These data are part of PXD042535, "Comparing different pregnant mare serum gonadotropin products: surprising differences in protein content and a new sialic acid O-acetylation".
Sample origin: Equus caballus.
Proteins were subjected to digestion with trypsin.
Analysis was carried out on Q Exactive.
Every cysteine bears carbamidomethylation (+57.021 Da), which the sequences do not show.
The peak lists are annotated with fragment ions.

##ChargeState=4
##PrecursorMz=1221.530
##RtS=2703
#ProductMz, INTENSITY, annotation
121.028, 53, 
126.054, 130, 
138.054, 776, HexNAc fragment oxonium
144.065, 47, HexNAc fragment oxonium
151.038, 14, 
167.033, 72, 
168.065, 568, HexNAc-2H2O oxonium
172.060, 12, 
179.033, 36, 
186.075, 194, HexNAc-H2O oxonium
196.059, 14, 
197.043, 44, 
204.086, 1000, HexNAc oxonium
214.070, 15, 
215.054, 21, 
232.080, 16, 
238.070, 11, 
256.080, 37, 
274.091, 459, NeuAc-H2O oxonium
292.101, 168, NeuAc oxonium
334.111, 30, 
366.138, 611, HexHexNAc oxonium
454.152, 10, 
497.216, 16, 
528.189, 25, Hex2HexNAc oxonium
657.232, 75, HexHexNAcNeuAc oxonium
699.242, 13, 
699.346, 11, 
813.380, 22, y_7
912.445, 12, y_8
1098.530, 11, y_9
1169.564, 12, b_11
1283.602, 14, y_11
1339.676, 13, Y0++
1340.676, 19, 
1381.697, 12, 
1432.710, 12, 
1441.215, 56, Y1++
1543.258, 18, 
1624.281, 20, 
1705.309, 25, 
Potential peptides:
1. VLGN(HexNAc4Hex5NeuAc2)DSQVNLELINAWVAENTNHK, probability 90%
Modifications: an N-glycan of composition HexNAc4Hex5NeuAc2 on N4
Formula: C200H320N40O100
Matched intensity: 86%
Bond coverage: 5 of 23
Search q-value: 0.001
Protein match: Serpin family G member 1 (SERPING1, F7CZW9)
Location: 318-341
Taxon: Equus caballus
Precursor neutral mass: 4882.091 Da